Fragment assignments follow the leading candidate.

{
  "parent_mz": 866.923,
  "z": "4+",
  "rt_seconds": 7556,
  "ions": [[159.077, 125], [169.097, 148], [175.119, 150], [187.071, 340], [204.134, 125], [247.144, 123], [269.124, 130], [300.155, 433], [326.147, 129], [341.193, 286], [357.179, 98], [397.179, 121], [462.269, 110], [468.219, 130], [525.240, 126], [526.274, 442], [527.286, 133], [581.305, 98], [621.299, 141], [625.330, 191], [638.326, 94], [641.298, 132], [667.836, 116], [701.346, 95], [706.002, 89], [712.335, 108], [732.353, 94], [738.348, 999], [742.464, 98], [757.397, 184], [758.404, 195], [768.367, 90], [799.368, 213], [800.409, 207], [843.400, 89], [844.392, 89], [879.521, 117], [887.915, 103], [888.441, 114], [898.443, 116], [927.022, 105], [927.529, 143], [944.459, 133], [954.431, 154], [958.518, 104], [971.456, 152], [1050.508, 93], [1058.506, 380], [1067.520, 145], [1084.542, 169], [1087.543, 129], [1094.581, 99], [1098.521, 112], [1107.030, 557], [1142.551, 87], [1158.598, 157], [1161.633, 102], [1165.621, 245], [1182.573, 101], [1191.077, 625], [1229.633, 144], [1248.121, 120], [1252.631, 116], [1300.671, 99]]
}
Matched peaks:
ion	m/z
y2 +GK	204.134
y3 +H	341.193
y6 +GGA	526.274
y7 +D	641.298
y8 +A	712.335
y9 +S	799.368
y10 +V	898.443
y17++	887.915
y18++ +L	944.459
y20++ +PM	1058.506
y20+++	706.002
y21++ +P	1107.030
y21+++	738.348
y22++ +A	1142.551
y23++ +P	1191.077
b2 +GE	187.071
b3 +L	300.155
b9	843.400
b10 +Q	971.456
b11 +L	1084.542
b13 +PA	1252.631
y21-NH3++	1098.521
y23-NH3++	1182.573
b10-NH3	954.431
b11-NH3	1067.520
a2	159.077
internal PA	169.097
internal PGN	269.124
internal GPGN	326.147
internal PGNAQ	468.219
internal PGNAQL	581.305
Peptide call: GELFGPGNAQLPAPPMLMMDRITEVSADGGAHGK
Conf.: confident
Also possible: n/a
Matched intensity: 62%

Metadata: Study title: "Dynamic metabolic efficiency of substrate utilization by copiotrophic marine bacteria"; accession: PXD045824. Organisms in this study: Alteromonas macleodii and Ruegeria pomeroyi DSS-3. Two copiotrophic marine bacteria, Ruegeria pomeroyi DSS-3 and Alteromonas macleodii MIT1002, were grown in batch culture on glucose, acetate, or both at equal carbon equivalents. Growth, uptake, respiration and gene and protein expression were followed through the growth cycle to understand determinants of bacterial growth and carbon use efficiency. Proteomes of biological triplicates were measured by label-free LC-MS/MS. Recorded for this sample: strain: DSS-3; material: cells; medium: glucose + acetate. Cleaved with trypsin. Instrument: Orbitrap Fusion.